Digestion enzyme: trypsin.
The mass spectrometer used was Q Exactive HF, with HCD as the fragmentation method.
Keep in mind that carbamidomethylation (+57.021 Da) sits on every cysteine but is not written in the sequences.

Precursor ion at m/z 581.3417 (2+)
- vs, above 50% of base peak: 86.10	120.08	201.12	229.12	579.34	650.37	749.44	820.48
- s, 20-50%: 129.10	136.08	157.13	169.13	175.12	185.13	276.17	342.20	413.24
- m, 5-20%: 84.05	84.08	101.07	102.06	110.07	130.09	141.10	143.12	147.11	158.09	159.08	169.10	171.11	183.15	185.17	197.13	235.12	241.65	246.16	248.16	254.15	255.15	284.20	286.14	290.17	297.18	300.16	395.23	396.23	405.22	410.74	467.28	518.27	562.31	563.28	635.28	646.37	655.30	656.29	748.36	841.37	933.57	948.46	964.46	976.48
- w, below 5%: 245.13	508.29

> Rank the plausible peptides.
{"DLLAVAPHVAR": 0.99}

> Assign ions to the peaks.
immonium L/I = 86.10, b2+ = 229.12, a2+ = 201.12, y8+ = 820.48, y5+ = 579.34, y6+ = 650.37, y7+ = 749.44, b3+ = 342.20, y1+ = 175.12, int LA-CO = 157.13, int LA = 185.13, b4+ = 413.24, int AV-CO = 143.12, y9+ = 933.57, y5++ = 290.17, immonium H = 110.07, int AV = 171.11, int PH = 235.12, int AP-CO = 141.10, b4-H2O+ = 395.23, y1-NH3+ = 158.09, int AP = 169.10, int LAV = 284.20, y2+ = 246.16, y5-NH3+ = 562.31, int VAPH = 405.22, y8++ = 410.74

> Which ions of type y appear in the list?
y1, y2, y5, y6, y7, y8 and y9.